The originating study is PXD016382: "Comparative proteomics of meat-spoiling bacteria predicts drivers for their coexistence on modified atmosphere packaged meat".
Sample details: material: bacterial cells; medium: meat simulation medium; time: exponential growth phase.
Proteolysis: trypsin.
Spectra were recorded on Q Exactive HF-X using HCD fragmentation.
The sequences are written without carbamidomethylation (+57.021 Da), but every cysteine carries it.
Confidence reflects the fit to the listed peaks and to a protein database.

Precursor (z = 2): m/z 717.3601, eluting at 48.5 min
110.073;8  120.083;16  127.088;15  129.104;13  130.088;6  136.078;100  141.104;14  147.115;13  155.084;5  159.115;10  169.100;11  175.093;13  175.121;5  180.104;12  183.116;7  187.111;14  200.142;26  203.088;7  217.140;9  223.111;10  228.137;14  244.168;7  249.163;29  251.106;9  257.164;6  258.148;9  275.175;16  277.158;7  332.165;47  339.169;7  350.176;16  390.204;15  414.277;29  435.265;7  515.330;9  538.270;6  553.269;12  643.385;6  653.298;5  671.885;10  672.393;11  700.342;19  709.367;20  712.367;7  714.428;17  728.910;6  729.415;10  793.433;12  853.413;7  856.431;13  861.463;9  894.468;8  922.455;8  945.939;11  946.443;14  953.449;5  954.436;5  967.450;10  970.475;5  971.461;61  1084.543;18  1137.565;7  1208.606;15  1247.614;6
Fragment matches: immonium F 120.083, y1-H2O+ 129.104, y1-NH3+ 130.088, immonium Y 136.078, y1+ 147.115, a2+ 159.115, b2-H2O+ 169.100, b2+ 187.111, int SY-CO 223.111, int YI-CO 249.163, int SY 251.106, y2-H2O+ 257.164, y2-NH3+ 258.148, y2+ 275.175, int YI 277.158, b3-H2O+ 332.165, b3+ 350.176, y3+ 390.204, y4+ 553.269, y5+ 700.342, y7+ 856.431, y8-H2O+ 953.449, y8-NH3+ 954.436, y8+ 971.461, y9+ 1084.543, y10+ 1247.614
First choice: VSYIN[Deamidated]GVFYDQK - very high, 99%
Molecular formula: C67H96N14O21 | Mass error: +12.7 ppm | Bond coverage: 9 of 11 | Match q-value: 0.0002 | Taxon: Brochothrix thermosphacta